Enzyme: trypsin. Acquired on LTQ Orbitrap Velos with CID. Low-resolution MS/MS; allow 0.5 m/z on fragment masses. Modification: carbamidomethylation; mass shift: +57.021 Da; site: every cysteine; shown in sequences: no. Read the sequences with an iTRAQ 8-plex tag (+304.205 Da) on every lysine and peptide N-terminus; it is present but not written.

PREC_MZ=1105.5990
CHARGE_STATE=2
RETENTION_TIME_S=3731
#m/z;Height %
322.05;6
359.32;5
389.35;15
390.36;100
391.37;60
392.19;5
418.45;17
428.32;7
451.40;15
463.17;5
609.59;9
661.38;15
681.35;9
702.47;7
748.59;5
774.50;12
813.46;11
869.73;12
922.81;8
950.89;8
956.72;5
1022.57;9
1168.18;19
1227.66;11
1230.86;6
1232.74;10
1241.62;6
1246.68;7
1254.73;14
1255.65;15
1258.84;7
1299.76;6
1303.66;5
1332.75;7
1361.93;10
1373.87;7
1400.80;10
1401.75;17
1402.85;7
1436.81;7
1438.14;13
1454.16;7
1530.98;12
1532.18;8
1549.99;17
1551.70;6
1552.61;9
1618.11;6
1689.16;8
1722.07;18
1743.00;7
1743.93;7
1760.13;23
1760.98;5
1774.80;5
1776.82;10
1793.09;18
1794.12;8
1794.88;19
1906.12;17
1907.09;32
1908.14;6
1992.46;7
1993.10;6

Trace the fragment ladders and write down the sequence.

The precursor at m/z 1105.5990 with charge 2+ has a neutral mass of 2209.183 Da.

y ions: C-terminus first, starting mass water plus a proton (19.018):
y1 451.40: +432.38 = K(+304.21)
y3 609.59: +158.19 = a gap consistent with A + S, or G + T
y 956.72: +347.13 = unidentified residues
y 1232.74: +276.02 = a gap consistent with E + F, or E + M(+15.99), or L/I + Y
y 1436.81: +204.07 = a gap consistent with F + G, or G + M(+15.99)
y 1549.99: +113.18 = L/I
y 1722.07: +172.08 = a gap consistent with A + T, or D + G
y 1793.09: +71.02 = A
Last y ion to whole peptide (MH+): 417.10 = L/I with the terminal +304.21

The b-ion series, read from the N-terminus, with a start of 1.007 (one proton):
b1 418.45: +417.44 = L/I with the terminal +304.21
b 661.38: +242.93 = a gap consistent with D + Q, or E + N, or G + W, or R + S
b 774.50: +113.12 = L/I
b 1254.73: +480.23 = unidentified residues
b 1401.75: +147.02 = F
b 1530.98: +129.23 = E
b 1689.16: +158.18 = a gap consistent with A + S, or G + T
b 1760.13: +70.97 = A
Delta (MH+ - H2O - last b): 432.05 = K(+304.21)

Between the cleavages of b 1530.98 and y 609.59, by the precursor mass: 70.63 = A
Between the cleavages of b 1689.16 and y 609.59, by the precursor mass: 87.55 = S

So far the sequence reads LA[172.08]L[204.07][276.02]FEASAK, with masses in place of the unread parts. I and L are not distinguished.

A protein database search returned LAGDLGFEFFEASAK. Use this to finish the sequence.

172.08 Da is GD, whose residues add up to 172.048.
204.07 Da is GF, whose residues add up to 204.090.
276.02 Da is EF, whose residues add up to 276.111.
Peptide mass: 2209.188 Da (calculated).

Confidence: high, 99%
Assignments: 451.40 -> y1; 609.59 -> y3; 956.72 -> y6; 1232.74 -> y8; 1436.81 -> y10; 1549.99 -> y11; 1722.07 -> y13; 1793.09 -> y14; 418.45 -> b1; 661.38 -> b4; 774.50 -> b5; 1254.73 -> b9; 1401.75 -> b10; 1530.98 -> b11; 1689.16 -> b13; 1760.13 -> b14; 1361.93 -> y9-18; 813.46 -> b6-18; 1743.00 -> b14-17; 390.36 -> a1; 1373.87 -> a10; 1402.85 -> b10 iso1; 1532.18 -> b11 iso1; 1743.93 -> b14-17 iso1; 1760.98 -> b14 iso1; 1794.12 -> y14 iso1